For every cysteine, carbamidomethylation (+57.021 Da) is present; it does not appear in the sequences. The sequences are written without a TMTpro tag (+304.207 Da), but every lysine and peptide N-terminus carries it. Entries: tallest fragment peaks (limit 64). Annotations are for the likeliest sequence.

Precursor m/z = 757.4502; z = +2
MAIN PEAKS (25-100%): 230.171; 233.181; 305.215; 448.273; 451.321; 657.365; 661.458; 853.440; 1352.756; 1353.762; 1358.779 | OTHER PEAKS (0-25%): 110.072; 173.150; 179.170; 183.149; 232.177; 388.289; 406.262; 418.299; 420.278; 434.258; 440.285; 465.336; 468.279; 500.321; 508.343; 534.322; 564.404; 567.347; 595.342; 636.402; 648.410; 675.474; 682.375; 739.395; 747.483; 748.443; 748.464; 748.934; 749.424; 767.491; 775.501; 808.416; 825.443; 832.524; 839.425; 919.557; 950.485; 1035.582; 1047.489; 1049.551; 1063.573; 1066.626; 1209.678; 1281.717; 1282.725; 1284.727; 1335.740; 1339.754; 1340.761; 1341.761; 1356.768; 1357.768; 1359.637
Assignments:
ion	m/z
y1	451.321
y2	564.404
y3	661.458
y4	775.501
y5	832.524
y6	919.557
y7	1066.626
b1	448.273
b2	595.342
b3	682.375
b4	739.395
b5	853.440
b6	950.485
b7	1063.573
a1	420.278
a2	567.347
a5	825.443
a7	1035.582
precursor-H2O²⁺	748.443
precursor-NH3²⁺	748.934
intact tag	305.215
Candidate peptides:
- E(me)FSGNPIK, probability 0.90
Modifications: methylation on E1
Elemental formula: C57[13C]14H114N12[15N]4O19
Calculated monoisotopic mass: 1512.8797 Da
Precursor mass error: +4.0 ppm
Intensity explained: 49%
Backbone bonds with an ion: 7 of 7
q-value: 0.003
Protein: RNA-binding protein FUS (FUS, P35637)
Position in protein: 358-365
Observed mass: 1512.886 Da

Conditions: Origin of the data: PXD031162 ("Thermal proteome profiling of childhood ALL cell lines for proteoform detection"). Sampled organism(s): Homo sapiens. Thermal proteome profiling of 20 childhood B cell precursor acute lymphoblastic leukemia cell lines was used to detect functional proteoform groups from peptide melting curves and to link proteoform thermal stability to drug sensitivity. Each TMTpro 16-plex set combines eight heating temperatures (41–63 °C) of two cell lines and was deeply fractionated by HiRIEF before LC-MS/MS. Recorded for this sample: material: cells; health: childhood B cell precursor acute lymphoblastic leukemia; extract: soluble protein after heat treatment; fraction: 57. Digestion of the proteins employed trypsin. Note that the data were acquired on Q Exactive HF with HCD fragmentation.